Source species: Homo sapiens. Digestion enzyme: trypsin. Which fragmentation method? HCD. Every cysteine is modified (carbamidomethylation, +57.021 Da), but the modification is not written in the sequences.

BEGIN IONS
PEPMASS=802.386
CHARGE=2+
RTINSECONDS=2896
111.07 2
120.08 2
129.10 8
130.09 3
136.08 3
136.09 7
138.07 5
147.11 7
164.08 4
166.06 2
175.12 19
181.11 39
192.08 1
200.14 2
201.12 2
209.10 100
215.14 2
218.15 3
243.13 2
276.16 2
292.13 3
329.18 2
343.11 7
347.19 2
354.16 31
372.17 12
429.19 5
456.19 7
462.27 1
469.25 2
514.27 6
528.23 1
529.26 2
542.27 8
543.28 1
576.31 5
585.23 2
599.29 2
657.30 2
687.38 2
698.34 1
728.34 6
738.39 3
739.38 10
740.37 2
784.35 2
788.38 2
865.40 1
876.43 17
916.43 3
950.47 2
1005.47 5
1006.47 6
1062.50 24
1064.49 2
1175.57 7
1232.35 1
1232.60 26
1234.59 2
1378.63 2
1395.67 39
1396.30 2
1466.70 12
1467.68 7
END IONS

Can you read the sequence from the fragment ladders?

The precursor at m/z 802.386, charge 2+, has a neutral mass of 1602.757 Da.

y fragments, read from the C-terminus, starting with one water and one proton (19.018):
y1 175.12: +156.10 = R
y2 276.16: +101.04 = T
y4 462.27: +186.11 = a gap (could be S + V, in either order)
y5 576.31: +114.04 = N
y6 739.38: +163.07 = Y
y7 876.43: +137.05 = H
y8 1005.47: +129.04 = E
y9 1062.50: +57.03 = G
y10 1175.57: +113.07 = L/I
y11 1232.60: +57.03 = G
y12 1395.67: +163.07 = Y
y13 1466.70: +71.03 = A
From: last y ion; to: whole peptide (MH+); difference: 137.06 = H

In the b series, reading runs from the N-terminus and begins at a proton (1.007):
b2 209.10: +208.09 = a gap (could be A + H, in either order)
b3 372.17: +163.07 = Y
b4 429.19: +57.02 = G
b5 542.27: +113.08 = L/I
b6 599.29: +57.02 = G
b7 728.34: +129.05 = E
b8 865.40: +137.06 = H

So far the sequence reads HAYGLGEHYN[186.11 Da]TR, with masses in place of the unread parts. Read L as L or I.

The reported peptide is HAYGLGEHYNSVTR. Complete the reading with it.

186.11 = SV (calculated 186.100)
Calculated mass 1602.754 Da; observed 1602.757 Da.

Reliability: very high
Assigned peaks:
175.12: y1
276.16: y2
462.27: y4
576.31: y5
739.38: y6
876.43: y7
1005.47: y8
1062.50: y9
1175.57: y10
1232.60: y11
1395.67: y12
698.34: y12++
1466.70: y13
209.10: b2
372.17: b3
429.19: b4
542.27: b5
599.29: b6
728.34: b7
865.40: b8
1378.63: y12-NH3
354.16: b3-H2O
181.11: a2
514.27: a5
201.12: int(VT)
292.13: int(AYG)
136.08: immonium Y
1006.47: y8 M+1